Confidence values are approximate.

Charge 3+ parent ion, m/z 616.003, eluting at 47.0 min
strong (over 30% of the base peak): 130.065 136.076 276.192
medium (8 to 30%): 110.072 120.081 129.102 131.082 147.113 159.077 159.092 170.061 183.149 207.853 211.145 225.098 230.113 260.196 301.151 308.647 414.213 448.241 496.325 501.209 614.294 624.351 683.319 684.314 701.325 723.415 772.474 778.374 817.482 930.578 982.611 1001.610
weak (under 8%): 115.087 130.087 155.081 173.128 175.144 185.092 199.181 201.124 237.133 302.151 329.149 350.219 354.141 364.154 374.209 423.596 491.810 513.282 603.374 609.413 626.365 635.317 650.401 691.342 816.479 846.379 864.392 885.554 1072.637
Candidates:
1. HSEFISYPIYLHVLK | near certain, 99%
Modified residues: none
Explained intensity: 47%
Bonds covered: 12 of 14
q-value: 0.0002
Order not shown by the fragments: H1-S2, H12-V13
Assignments: 147.113 (y_1+ +K), 260.196 (y_2+ +L), 496.325 (y_4+ +HV), 609.413 (y_5+ +L), 772.474 (y_6+ +Y), 885.554 (y_7+ +I), 982.611 (y_8+ +P), 491.810 (y_8++), 225.098 (b_2+ +HS), 354.141 (b_3+ +E), 501.209 (b_4+ +F), 614.294 (b_5+ +I), 701.325 (b_6+ +S), 864.392 (b_7+ +Y), 129.102 (y_1-H2O+), 130.087 (y_1-NH3+), 683.319 (b_6-H2O+), 846.379 (b_7-H2O+), 350.219 (internal LHV), 364.154 (internal SEF), 374.209 (internal YPI), 414.213 (internal YLH), 513.282 (internal YLHV), 624.351 (internal PIYLH), 723.415 (internal PIYLHV), 110.072 (imm(H)), 120.081 (imm(F)), 136.076 (imm(Y))

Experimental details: The enzyme used for digestion was trypsin. Fragmentation was carried out by HCD, with Q Exactive as the instrument.